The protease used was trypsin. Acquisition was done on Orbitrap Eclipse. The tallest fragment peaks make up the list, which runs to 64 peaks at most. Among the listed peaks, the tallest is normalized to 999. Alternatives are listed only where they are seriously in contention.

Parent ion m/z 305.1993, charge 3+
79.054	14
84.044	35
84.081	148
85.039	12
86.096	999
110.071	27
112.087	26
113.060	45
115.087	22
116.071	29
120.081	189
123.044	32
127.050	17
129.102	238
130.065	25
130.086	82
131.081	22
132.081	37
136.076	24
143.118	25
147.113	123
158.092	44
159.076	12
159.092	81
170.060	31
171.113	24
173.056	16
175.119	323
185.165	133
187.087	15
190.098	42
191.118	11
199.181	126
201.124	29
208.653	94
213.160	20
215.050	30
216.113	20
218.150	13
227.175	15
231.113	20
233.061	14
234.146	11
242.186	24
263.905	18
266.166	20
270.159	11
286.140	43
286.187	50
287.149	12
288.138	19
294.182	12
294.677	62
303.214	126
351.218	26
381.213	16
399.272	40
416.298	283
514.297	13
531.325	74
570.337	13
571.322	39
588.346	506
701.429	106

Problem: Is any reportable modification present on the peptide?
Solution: No, none.

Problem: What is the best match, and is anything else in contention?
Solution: VLLGDLKR (almost certain)

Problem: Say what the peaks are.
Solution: 84.081: Imm-K-NH3, 86.096: Imm-L/I, 112.087: Imm-R-NH3, 143.118: internal LG-CO, 158.092: y1-NH3, 171.113: internal LG, 173.056: internal GD, 175.119: y1, 185.165: a2, 199.181: internal LL-CO, 208.653: y3(2+), 213.160: b2, 227.175: internal LL, 242.186: internal LK, 266.166: y4(2+), 286.140: internal LGD, 286.187: y2-NH3, 294.677: y5(2+), 303.214: y2, 351.218: y6(2+), 399.272: y3-NH3, 416.298: y3, 514.297: y4-NH3, 531.325: y4, 570.337: y5-H2O, 571.322: y5-NH3, 588.346: y5, 701.429: y6

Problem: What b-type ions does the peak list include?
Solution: b2.

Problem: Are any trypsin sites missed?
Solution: 1 missed, following K7.

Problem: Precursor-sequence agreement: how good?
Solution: Error +0.5 ppm vs. calculated m/z 305.1992.

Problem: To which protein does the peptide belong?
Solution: Mitochondrial carrier superfamily protein (TGME49_293350, A0A125YWM7), residues 604 to 611.